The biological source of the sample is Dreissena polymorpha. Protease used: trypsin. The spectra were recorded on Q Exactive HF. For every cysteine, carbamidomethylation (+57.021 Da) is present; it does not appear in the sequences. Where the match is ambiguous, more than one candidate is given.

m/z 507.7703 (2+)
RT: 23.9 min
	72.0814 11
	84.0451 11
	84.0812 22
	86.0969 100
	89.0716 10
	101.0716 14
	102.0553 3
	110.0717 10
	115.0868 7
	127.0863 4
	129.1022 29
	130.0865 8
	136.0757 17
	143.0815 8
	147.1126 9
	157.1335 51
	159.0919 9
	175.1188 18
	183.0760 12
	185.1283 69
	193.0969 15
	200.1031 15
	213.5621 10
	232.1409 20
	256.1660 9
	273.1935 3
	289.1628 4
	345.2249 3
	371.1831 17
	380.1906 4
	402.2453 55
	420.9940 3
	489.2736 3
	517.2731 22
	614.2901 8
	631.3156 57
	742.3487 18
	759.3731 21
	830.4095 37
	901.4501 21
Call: LAAQNN[+0.9840]GIGR
Confidence: 0.99
Modified residues: deamidation on N6
Molecular formula: C41H71N15O15
Theoretical neutral mass: 1013.5254 Da
Share of listed intensity explained: 74%
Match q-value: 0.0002
Precursor neutral mass: 1013.526 Da
Order taken from the database: none
Peaks accounted for:
86.0969	Imm-L/I
185.1283	b2
631.3156	y6
402.2453	y4
157.1335	a2
830.4095	y8
517.2731	y5
901.4501	y9
759.3731	y7
232.1409	y2
742.3487	y7-NH3
175.1188	y1
200.1031	int AQ
101.0716	Imm-Q
84.0451	Imm-Q-NH3
256.1660	b3
614.2901	y6-NH3
143.0815	int AA
115.0868	int AA-CO
380.1906	y7++
345.2249	y3